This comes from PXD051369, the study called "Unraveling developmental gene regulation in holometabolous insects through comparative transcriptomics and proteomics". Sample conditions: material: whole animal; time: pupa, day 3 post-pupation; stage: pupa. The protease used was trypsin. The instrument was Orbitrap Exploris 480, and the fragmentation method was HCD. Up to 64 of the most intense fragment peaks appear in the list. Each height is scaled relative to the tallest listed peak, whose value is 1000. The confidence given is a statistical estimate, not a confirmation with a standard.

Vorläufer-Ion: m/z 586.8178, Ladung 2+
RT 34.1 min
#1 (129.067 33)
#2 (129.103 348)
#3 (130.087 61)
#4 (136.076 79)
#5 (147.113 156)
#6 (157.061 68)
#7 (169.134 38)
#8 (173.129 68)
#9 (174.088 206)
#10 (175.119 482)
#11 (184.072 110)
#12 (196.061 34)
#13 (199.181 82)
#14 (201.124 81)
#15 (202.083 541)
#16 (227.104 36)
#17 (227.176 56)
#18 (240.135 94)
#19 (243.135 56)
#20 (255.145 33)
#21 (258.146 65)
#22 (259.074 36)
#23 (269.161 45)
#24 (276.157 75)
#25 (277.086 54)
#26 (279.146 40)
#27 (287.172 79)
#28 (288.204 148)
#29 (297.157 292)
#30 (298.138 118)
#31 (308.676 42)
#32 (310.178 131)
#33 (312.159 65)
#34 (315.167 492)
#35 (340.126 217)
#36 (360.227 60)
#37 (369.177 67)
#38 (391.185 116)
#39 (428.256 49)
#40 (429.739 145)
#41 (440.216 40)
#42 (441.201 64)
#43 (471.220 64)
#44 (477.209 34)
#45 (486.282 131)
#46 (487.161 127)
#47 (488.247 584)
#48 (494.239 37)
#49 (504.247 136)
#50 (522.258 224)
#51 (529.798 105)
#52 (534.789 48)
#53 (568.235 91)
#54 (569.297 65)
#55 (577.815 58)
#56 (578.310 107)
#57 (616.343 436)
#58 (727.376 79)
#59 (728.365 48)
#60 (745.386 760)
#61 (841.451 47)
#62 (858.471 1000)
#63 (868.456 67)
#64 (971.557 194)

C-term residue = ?
Residue: arginine (R).

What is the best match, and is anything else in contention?
NSIIEKPTDR
Posterior probability: 0.99

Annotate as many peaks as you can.
m/z 173.129: int SI-28
m/z 174.088: a2
m/z 175.119: y1
m/z 184.072: b2-18
m/z 199.181: int II-28
m/z 201.124: int SI
m/z 202.083: b2
m/z 227.176: int II
m/z 240.135: int EK-18
m/z 243.135: int IE
m/z 258.146: int EK
m/z 287.172: a3
m/z 297.157: b3-18
m/z 298.138: b3-17
m/z 308.676: y5^2+
m/z 315.167: b3
m/z 428.256: b4
m/z 429.739: y7^2+
m/z 471.220: y4-17
m/z 486.282: y8^2+
m/z 488.247: y4
m/z 529.798: y9^2+
m/z 577.815: precursor-18^2+
m/z 578.310: precursor-17^2+
m/z 616.343: y5
m/z 727.376: y6-18
m/z 728.365: y6-17
m/z 745.386: y6
m/z 841.451: y7-17
m/z 858.471: y7
m/z 971.557: y8

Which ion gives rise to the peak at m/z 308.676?
The ion observed at m/z 308.676 is y5^2+. It represents the last 5 residues (KPTDR), charge 2+.

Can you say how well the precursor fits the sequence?
Expected m/z 586.8171; deviation +1.1 ppm.

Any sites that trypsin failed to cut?
Missed sites: 0.

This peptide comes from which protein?
Angiotensin-converting enzyme (BmAcer, Q9NDS8), residues 333 to 342.